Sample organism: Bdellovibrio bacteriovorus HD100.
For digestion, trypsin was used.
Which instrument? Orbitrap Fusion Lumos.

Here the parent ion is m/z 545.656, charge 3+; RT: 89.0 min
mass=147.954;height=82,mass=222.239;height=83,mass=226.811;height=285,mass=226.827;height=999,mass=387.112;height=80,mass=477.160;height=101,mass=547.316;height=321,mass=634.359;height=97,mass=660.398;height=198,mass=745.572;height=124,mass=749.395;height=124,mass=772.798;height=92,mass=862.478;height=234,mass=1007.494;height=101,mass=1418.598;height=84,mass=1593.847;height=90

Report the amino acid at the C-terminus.
Residue: arginine (R).

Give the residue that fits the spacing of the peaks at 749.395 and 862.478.
The gap is 113.083, which matches leucine or isoleucine (L/I), residue mass 113.084.

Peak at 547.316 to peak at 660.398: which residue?
For a gap of 113.082, the match is leucine or isoleucine (L/I), with residue mass 113.084.

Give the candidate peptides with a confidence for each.
1. [TMTpro]-NQLILDIFAQR (very strong)

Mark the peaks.
547.316 b2, 862.478 y7, 660.398 b3, 749.395 y6

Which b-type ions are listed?
b2 and b3.

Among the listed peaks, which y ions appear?
y6 and y7.

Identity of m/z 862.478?
At m/z 862.478 the ion is y7, which denotes the last 7 residues (LDIFAQR), charge 1+.

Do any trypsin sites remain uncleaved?
No missed cleavages.